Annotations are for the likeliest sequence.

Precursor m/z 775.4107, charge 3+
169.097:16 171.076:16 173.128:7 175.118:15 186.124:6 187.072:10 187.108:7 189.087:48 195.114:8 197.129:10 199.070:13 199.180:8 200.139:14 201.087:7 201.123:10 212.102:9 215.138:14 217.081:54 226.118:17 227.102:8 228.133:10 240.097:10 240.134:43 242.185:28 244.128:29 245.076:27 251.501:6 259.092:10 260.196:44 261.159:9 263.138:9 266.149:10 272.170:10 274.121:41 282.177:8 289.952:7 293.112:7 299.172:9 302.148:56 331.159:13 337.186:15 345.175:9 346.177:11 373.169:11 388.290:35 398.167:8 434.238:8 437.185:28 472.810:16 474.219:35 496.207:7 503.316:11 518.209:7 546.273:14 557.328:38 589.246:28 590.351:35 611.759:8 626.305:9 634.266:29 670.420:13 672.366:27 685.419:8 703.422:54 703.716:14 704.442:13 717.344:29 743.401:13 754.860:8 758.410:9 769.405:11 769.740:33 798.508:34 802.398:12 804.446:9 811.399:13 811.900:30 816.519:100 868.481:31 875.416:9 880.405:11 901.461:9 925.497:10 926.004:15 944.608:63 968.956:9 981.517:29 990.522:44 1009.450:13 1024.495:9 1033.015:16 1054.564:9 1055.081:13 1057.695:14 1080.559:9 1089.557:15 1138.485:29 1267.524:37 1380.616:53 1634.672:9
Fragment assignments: {"int(LS-CO)": 173.128, "a2": 189.087, "b2-H2O": 199.070, "int(LS)": 201.123, "b2": 217.081, "y2-H2O": 242.185, "int(DK)": 244.128, "int(ED)": 245.076, "int(EE)": 259.092, "y2": 260.196, "int(YE)": 293.112, "int(SDK)": 331.159, "b3": 345.175, "int(KED)": 373.169, "y3": 388.290, "y8^2": 472.810, "b4": 474.219, "y4": 503.316, "b5": 589.246, "y5": 590.351, "b10^2": 634.266, "y6-H2O": 685.419, "y6": 703.422, "b6": 717.344, "b12^2": 754.860, "p-H2O^3": 769.405, "p-NH3^3": 769.740, "y7-H2O": 798.508, "b13-H2O^2": 802.398, "y13^2": 804.446, "b13^2": 811.399, "y7": 816.519, "y14^2": 868.481, "b7": 880.405, "y15^2": 926.004, "y8": 944.608, "b16^2": 968.956, "y16-H2O^2": 981.517, "y16^2": 990.522, "b8": 1009.450, "b17-NH3^2": 1024.495, "b17^2": 1033.015, "y17^2": 1054.564, "y9": 1057.695, "b18-H2O^2": 1080.559, "b18^2": 1089.557, "b9": 1138.485, "b10": 1267.524, "b11": 1380.616}
Suggested sequence: SEKEDKYEEEIKLLSDKLK
Chance of being right: 99%
Molecular formula: C102H170N24O37
Calculated monoisotopic mass: 2323.2159 Da
Mass error: -2.4 ppm
Share of listed intensity explained: 63%
Species: Homo sapiens
Order not fixed by the main ion series: S1-E2

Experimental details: The sample was sourced from Homo sapiens. Conditions of this sample: clinical group: rheumatoid arthritis; material: CD14+ monocytes; treatment: tocilizumab; time: 4 months; method: LC-MS/MS Q Exactive. Precursor fragmentation: HCD.